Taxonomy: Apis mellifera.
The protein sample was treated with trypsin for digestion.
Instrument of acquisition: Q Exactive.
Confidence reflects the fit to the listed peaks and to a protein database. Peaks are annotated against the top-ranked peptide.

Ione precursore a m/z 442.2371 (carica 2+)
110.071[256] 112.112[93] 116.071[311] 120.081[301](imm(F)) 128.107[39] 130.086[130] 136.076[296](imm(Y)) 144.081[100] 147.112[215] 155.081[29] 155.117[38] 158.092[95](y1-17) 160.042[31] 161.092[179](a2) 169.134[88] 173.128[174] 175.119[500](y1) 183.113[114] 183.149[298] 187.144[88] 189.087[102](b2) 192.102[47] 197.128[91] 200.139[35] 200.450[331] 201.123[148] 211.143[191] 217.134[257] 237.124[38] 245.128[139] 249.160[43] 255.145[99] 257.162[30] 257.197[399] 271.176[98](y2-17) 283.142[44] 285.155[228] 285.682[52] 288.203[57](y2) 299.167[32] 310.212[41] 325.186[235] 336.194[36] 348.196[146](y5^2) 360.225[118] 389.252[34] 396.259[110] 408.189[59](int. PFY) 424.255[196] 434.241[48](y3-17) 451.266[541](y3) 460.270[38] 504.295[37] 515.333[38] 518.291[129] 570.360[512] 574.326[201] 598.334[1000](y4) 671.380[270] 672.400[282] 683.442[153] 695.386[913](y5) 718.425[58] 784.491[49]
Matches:
#1 STPFYLR, 0.99
Modifications: none
Molecular formula: C42H62N10O11
Error: -0.3 ppm
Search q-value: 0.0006
Protein: Uncharacterized protein LOC409805 isoform X1 (LOC409805, A0A7M7GQ12)
Protein positions: 221-227
Protein's organism: Apis mellifera
Precursor neutral mass: 882.460 Da
Stretches of unproven order: S1-T2
Probable second peptide in the scan: VTLPLNVK/2 at m/z 442.28, with 147.112 = y1 | 201.123 = b2 | 360.225 = y3 | 570.360 = y5 | 683.442 = y6 | 784.491 = y7